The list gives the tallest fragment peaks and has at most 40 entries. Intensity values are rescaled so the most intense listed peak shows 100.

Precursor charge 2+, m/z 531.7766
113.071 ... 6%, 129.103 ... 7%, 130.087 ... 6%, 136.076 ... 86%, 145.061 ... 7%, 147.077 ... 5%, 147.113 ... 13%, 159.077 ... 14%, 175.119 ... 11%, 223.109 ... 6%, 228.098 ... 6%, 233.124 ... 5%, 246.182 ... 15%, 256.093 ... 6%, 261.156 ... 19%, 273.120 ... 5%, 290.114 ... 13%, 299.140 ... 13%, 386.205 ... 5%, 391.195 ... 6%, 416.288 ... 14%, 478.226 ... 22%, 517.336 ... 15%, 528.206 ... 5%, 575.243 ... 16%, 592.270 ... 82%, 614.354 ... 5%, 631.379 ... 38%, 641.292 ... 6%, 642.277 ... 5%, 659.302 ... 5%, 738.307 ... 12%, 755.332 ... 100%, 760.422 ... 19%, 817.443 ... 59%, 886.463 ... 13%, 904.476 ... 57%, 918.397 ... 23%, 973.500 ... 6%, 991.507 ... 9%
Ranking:
  ASSGENTGIVK, probability 0.99
Modifications: none; Calculated monoisotopic mass: 1061.5353 Da; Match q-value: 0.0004; Observed mass: 1061.539 Da; Order taken from the database: G8-I9
Assigned peaks: 129.103 [y1-H2O], 130.087 [y1-NH3], 147.113 [y1], 159.077 [b2], 228.098 [b3-H2O], 246.182 [y2], 273.120 [NTG internal], 386.205 [NTGI internal], 416.288 [y4], 517.336 [y5], 528.206 [b6-H2O], 614.354 [y6-NH3], 631.379 [y6], 760.422 [y7], 817.443 [y8], 886.463 [y9-H2O], 904.476 [y9], 973.500 [y10-H2O], 991.507 [y10]
Further peaks fit a co-eluting peptide: GSYYNSSER (2+, m/z 531.73): 145.061 [b2], 175.119 [y1], 391.195 [y3], 478.226 [y4], 592.270 [y5], 755.332 [y6], 918.397 [y7]

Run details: In terms of species, the sample is from Homo sapiens. These peptides were analyzed without prior protease digestion. Acquired on Orbitrap Fusion.